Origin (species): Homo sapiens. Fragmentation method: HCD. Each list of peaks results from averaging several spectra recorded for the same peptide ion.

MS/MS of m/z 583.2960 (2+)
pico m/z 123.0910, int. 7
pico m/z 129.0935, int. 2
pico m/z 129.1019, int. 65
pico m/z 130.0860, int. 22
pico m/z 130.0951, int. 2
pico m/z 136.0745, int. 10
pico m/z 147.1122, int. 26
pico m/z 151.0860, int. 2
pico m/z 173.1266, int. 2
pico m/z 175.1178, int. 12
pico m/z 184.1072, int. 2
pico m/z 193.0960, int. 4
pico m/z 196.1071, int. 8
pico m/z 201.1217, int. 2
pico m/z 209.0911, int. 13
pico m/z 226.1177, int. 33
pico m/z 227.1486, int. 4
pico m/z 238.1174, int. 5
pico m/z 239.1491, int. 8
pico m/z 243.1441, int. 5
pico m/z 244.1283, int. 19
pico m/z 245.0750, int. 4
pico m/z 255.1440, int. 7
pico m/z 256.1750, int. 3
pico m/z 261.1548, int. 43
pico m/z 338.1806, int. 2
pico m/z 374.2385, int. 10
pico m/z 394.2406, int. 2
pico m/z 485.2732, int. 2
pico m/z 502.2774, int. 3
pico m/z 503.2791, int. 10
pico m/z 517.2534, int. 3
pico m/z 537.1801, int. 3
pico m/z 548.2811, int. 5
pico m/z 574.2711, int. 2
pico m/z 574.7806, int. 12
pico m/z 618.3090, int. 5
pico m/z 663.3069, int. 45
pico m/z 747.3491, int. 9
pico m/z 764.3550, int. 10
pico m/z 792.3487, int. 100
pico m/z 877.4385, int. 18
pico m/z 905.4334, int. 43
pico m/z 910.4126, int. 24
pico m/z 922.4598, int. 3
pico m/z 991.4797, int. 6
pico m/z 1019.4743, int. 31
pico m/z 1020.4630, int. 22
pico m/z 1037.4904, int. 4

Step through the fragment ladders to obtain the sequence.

Neutral precursor mass: 1164.577 Da, from m/z 583.2960 at charge 2+.

y series, reading in from the C-terminus, initial value water plus a proton (19.018):
y1 147.1122: +128.0944 = K
y2 261.1548: +114.0426 = N
y3 374.2385: +113.0837 = L/I
y4 503.2791: +129.0406 = E
y5 618.3090: +115.0299 = D
y6 747.3491: +129.0401 = E
y7 910.4126: +163.0635 = Y
What is left from the last y ion to MH+: 255.17 = a gap that fits R + V (order open)

With a proton (1.007) as the starting point, the b ladder from the N-terminus reads:
b2 256.1750: +255.1677 = a gap that fits R + V (order open)
b4 548.2811: +292.1061 = a gap that fits E + Y (order open)
b5 663.3069: +115.0258 = D
b6 792.3487: +129.0418 = E
b7 905.4334: +113.0847 = L/I
b8 1019.4743: +114.0409 = N
Subtracting water and the last b ion from MH+: 128.10 = K

Together the steps give {255.1677}YEDELNK, with each open stretch written as its mass. Leu and Ile weigh the same, so both are written L.

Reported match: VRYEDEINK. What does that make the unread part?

VR weighs 255.170, for the gap of 255.1677.
Whole peptide: calculated 1164.578 Da, measured 1164.577.

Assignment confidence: very high, 99%
Interpreted peaks: y1-H2O at 129.10, y1-NH3 at 130.09, Imm-Y at 136.07, y1 at 147.11, b2-NH3 at 239.15, y2-H2O at 243.14, y2-NH3 at 244.13, int. ED at 245.08, b2 at 256.18, y2 at 261.15, y3 at 374.24, y4-H2O at 485.27, y4 at 503.28, int. YEDE at 537.18, b4 at 548.28, p-NH3++ at 574.78, y5 at 618.31, b5 at 663.31, y6 at 747.35, a6 at 764.36, b6 at 792.35, a7 at 877.44, b7 at 905.43, y7 at 910.41, a8 at 991.48, b8 at 1019.47, b8 13C at 1020.46